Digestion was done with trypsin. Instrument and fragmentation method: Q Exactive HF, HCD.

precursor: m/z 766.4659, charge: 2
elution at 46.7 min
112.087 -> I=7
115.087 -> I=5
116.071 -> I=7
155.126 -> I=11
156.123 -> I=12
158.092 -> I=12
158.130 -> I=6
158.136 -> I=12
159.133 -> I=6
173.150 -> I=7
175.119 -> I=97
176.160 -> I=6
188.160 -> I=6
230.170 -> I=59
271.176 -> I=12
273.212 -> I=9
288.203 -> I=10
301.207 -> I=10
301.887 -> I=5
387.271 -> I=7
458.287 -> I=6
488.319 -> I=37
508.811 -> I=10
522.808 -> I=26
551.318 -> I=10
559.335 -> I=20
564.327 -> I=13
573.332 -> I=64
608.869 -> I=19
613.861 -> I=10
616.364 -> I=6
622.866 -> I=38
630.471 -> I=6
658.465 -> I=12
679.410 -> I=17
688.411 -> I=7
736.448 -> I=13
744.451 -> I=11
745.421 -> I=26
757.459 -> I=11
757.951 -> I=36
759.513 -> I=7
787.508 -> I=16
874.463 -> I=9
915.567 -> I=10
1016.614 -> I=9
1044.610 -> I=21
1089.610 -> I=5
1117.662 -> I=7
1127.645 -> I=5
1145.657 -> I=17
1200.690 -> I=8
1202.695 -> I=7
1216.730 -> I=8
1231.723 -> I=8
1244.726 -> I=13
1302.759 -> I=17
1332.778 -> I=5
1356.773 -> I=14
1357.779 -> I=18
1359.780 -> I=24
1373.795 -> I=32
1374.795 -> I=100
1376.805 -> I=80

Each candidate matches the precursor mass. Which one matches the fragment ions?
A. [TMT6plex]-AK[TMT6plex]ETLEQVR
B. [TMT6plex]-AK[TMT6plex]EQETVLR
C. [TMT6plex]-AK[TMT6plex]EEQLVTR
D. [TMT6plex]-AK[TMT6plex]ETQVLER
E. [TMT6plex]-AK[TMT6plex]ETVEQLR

[TMT6plex]-AK[TMT6plex]EQETVLR (B).

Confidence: confident
Annotation: y1 (175.119), y2 (288.203), y3 (387.271), y4 (488.319), y6 (745.421), y7 (874.463), y8 (1231.723), y8^2+ (616.364), b1 (301.207), b2 (658.465), b3 (787.508), b4 (915.567), b4^2+ (458.287), b5 (1044.610), b5^2+ (522.808), b6 (1145.657), b6^2+ (573.332), b7 (1244.726), b7^2+ (622.866), b8^2+ (679.410), y1-NH3 (158.092), y2-NH3 (271.176), b6-H2O (1127.645), b6-H2O^2+ (564.327), b7-H2O^2+ (613.861), a1 (273.212), a2 (630.471), a3 (759.513), a5 (1016.614), a6 (1117.662), a7 (1216.730), p-H2O^2+ (757.459), p-NH3^2+ (757.951), imm R-NH3 (112.087), whole tag (230.170)